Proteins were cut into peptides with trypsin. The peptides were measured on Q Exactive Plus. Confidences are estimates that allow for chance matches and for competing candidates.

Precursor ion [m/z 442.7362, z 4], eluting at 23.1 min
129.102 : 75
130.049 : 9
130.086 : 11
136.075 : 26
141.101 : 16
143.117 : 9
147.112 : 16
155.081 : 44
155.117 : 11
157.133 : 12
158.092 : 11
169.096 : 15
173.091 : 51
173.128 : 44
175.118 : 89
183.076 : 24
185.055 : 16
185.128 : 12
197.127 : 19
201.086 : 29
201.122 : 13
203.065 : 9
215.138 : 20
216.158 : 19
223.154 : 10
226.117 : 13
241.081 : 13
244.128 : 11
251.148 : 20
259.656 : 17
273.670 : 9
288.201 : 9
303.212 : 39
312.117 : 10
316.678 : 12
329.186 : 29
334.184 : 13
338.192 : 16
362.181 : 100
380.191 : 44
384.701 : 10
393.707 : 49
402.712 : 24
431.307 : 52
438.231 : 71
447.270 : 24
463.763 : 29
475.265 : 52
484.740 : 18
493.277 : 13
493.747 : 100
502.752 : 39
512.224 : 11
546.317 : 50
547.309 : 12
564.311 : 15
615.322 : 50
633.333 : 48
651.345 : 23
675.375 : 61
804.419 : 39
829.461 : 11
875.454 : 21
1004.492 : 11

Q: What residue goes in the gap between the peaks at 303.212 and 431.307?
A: That is a gap of 128.095, so it matches lysine (K) (residue mass 128.095).

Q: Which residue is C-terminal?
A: R (arginine).

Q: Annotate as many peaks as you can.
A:
  175.118 y1 +R
  303.212 y2 +K
  431.307 y3 +K
  216.158 y3^2
  273.670 y4^2 +D
  675.375 y5 +E
  338.192 y5^2
  804.419 y6 +E
  402.712 y6^2
  875.454 y7 +A
  438.231 y7^2
  1004.492 y8 +E
  502.752 y8^2
  380.191 b3 +ELH
  493.277 b4 +L
  564.311 b5 +A
  651.345 b6 +S
  158.092 y1-NH3
  329.186 y5-H2O^2
  393.707 y6-H2O^2
  493.747 y8-H2O^2
  362.181 b3-H2O
  475.265 b4-H2O
  633.333 b6-H2O
  215.138 a2
  157.133 LA-CO internal
  173.091 EA-CO internal
  173.128 SI-CO internal
  183.076 EA-H2O internal
  185.128 LA internal
  201.086 EA internal
  201.122 SI internal
  223.154 LH-CO internal
  244.128 DK internal
  251.148 LH internal

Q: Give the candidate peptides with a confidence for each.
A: ELHLASIEAEEDKKR (99%)

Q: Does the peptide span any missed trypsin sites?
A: Yes, 2: after K13 and K14.

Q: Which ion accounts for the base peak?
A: Ion y8-H2O^2 is the peak at m/z 493.747: the last 8 residues (EAEEDKKR), charge 2+ after loss of water.

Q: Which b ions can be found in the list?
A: b3, b4, b5 and b6.

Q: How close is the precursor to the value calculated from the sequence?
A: A theoretical m/z of 442.7363 puts the error at -0.3 ppm.